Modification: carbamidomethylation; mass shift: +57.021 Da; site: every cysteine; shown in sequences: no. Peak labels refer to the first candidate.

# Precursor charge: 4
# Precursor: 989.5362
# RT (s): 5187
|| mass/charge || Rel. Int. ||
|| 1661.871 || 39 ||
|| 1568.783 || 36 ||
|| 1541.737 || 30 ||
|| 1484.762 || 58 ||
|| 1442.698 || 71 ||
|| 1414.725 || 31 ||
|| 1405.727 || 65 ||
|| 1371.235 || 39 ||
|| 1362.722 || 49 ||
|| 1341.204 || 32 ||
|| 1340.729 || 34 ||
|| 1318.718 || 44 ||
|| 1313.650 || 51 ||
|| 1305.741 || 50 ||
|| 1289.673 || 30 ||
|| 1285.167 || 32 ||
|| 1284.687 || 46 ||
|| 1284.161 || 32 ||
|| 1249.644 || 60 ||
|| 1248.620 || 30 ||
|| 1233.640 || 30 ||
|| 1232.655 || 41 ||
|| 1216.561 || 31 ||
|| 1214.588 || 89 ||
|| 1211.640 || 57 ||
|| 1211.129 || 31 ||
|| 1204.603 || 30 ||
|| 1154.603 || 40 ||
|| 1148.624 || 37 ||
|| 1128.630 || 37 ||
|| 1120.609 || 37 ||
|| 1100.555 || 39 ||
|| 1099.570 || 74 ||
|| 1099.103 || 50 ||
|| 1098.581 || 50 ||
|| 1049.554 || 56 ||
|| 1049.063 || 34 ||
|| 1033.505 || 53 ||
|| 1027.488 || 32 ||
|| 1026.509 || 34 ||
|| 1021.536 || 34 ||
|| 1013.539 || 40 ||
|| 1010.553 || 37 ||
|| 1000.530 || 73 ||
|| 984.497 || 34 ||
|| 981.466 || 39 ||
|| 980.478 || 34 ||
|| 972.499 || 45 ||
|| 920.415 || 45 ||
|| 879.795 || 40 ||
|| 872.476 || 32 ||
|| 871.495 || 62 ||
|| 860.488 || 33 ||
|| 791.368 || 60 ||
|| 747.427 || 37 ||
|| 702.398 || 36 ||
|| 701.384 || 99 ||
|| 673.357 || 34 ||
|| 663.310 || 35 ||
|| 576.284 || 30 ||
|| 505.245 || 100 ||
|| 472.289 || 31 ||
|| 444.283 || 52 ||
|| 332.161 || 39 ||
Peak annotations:
PFS internal 332.161
y7 701.384
b6 747.427
b7 860.488
y9 871.495
y10 1000.530
y19++ 1013.539
y20++ 1049.063
y21++ 1098.581
y11 1128.630
b10 1232.655
b23++ 1284.161
y25++ 1318.718
b24++ 1340.729
b25-NH3++ 1405.727
ID: VRNLTYLQPFSPMLVVAHTNDVALFKEGLPASDAIK [90%]
PTMs: none
Precursor error: +2.0 ppm
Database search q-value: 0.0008
Protein match: Spondin domain-containing protein (Esi_0057_0084, D7G4K4)
Observed mass: 3954.116 Da

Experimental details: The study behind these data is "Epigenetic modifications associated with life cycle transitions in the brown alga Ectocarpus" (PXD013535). The sample derives from Ectocarpus siliculosus. Conditions of this sample: strain: Ec32; material: histones from isolated nuclei; extract: acid-extracted histones, SDS-PAGE gel band, protease digest. Proteins were digested with trypsin. Tandem mass spectra were obtained on Q Exactive HF-X by means of HCD fragmentation.